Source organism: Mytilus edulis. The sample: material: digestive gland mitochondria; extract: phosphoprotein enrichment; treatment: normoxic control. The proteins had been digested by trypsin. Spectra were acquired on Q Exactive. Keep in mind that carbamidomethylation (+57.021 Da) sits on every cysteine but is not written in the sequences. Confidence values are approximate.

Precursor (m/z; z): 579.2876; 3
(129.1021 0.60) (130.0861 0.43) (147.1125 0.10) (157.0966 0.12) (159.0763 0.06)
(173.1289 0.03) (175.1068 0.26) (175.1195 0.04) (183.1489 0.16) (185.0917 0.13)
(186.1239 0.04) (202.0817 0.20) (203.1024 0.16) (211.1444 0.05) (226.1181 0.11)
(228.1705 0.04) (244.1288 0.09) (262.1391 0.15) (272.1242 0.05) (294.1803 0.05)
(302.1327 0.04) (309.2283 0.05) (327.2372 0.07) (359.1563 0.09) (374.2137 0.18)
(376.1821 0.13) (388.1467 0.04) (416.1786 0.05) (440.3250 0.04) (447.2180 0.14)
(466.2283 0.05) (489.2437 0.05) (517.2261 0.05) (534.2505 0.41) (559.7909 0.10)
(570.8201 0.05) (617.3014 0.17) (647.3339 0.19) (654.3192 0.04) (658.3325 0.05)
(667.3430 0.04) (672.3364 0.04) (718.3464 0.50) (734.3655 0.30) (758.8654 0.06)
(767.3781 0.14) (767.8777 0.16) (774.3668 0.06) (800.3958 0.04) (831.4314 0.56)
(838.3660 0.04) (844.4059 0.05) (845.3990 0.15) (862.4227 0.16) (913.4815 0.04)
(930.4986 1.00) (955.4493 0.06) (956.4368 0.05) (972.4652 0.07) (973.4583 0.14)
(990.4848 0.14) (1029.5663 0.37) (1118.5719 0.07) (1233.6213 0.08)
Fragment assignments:
ion	m/z
y1 +K	147.1125
y2 +D	262.1391
y3 +N	376.1821
y4 +A	447.2180
y5 +S	534.2505
y6 +L	647.3339
y7 +S	734.3655
y8 +Q	862.4227
y9 +Q	990.4848
y10 +K	1118.5719
y10(2+)	559.7909
y11(2+) +D	617.3014
y14(2+) +SNV	767.3781
b2 +TT	203.1024
y1-H2O	129.1021
y1-NH3	130.0861
y2-H2O	244.1288
y3-NH3	359.1563
y5-NH3	517.2261
y8-H2O	844.4059
y8-NH3	845.3990
y9-H2O	972.4652
y9-NH3	973.4583
y12-NH3(2+)	658.3325
y14-NH3(2+)	758.8654
b2-H2O	185.0917
b3-H2O	272.1242
a2	175.1068
int. SA	159.0763
int. SN	202.0817
int. SAND	388.1467
int. SNVD	416.1786
y14(2+) iso1	767.8777
Suggested sequence: TTSNVDKQQSLSANDK (0.99)
Modified residues: none
Molecular formula: C69H118N22O30
Error: +1.5 ppm
Explained intensity: 55%
Bond coverage: 12 of 15
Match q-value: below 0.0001
Source protein: DLG1 (MEDL_20733, A0A8S3RHZ5)
Organism: Mytilus edulis